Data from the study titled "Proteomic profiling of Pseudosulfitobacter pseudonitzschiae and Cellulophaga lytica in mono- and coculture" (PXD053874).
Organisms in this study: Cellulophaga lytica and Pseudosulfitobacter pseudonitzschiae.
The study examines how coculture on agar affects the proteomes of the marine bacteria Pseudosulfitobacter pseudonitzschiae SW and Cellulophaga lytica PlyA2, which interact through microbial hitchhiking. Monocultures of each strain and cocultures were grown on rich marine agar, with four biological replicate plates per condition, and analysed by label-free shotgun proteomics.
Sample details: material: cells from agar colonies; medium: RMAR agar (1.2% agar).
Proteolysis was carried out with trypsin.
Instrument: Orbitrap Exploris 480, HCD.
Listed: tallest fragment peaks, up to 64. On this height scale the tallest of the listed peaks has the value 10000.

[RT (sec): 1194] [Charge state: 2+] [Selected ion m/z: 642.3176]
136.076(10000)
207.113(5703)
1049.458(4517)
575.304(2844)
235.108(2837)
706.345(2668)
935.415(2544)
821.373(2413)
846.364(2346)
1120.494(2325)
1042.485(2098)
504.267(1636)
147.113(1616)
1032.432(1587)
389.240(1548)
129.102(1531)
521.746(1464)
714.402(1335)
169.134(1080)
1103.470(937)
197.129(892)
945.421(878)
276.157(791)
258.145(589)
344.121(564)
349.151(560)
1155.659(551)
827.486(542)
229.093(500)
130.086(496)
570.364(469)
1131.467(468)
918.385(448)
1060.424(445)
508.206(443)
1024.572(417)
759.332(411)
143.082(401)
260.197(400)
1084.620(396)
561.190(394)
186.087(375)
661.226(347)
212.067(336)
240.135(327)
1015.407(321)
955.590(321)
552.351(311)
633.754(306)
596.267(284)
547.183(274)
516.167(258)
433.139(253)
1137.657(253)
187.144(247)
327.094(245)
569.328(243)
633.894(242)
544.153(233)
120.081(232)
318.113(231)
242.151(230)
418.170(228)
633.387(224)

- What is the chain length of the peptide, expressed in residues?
  The peptide has 12 residues.

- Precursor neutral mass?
  1282.621 Da; that is (m/z − 1.00728) times 2.

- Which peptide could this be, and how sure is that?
  1. AAVPVSYGDNYK (prob. 0.99)

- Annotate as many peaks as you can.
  [(129.102, "y1-18"), (130.086, "y1-17"), (136.076, "immonium Y"), (143.082, "b2"), (147.113, "y1"), (242.151, "b3"), (521.746, "y9^2+"), (596.267, "y5"), (759.332, "y6"), (846.364, "y7"), (1042.485, "y9"), (1120.494, "b11-17")]
Probably co-isolated: KAEKLPLDELK (2+, m/z 642.38): y2 260.197, y3 389.240, y4 504.267, b5 570.364, y6 714.402, y7 827.486, y8 955.590, b9 1024.572, y9 1084.620, b10 1137.657, y10 1155.659